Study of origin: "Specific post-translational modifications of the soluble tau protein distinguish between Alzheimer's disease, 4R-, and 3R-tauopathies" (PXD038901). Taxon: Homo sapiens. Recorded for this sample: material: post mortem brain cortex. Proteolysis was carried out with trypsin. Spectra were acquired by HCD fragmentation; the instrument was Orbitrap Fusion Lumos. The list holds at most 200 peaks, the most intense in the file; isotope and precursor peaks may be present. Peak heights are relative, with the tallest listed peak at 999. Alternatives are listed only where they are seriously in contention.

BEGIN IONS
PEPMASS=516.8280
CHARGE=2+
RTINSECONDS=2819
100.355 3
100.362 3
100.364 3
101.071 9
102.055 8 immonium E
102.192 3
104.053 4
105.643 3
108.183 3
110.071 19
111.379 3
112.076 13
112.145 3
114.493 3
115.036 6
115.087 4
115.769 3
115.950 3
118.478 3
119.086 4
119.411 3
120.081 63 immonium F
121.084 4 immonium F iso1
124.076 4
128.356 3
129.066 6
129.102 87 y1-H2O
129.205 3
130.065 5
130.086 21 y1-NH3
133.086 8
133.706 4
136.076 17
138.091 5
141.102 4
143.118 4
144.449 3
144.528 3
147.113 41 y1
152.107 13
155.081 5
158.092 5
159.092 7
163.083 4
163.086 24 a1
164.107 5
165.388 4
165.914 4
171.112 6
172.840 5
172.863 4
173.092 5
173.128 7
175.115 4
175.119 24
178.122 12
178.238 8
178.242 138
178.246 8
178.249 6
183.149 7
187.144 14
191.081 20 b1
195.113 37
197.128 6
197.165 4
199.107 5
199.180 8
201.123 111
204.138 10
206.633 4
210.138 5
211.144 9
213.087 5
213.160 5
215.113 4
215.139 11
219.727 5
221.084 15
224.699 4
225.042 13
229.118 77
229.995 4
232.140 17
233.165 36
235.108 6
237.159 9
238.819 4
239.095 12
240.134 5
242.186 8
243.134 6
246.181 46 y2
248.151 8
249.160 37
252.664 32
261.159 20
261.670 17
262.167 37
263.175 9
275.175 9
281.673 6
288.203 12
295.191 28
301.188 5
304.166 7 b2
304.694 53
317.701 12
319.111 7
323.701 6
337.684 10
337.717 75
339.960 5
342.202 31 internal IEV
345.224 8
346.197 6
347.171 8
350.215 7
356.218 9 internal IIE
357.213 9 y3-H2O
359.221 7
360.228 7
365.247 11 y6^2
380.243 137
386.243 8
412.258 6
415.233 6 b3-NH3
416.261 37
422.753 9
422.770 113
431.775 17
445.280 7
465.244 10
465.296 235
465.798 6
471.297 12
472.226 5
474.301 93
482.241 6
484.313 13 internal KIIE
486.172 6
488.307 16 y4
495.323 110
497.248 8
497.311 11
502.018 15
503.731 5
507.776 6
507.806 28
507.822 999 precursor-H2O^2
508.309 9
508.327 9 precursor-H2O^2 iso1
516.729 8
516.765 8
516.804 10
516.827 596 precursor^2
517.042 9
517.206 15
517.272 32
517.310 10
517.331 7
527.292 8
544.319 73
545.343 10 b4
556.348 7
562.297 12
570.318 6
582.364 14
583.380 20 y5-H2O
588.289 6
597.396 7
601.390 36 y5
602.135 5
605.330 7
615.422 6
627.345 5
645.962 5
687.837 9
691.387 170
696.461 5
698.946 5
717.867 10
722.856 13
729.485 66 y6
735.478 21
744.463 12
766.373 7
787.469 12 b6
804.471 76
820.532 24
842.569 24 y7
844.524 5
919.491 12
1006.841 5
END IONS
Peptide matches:
#1 (+43.01)-FIKIIEVK: 75%
#2 something else: 25%
Measured neutral mass: 1031.641 Da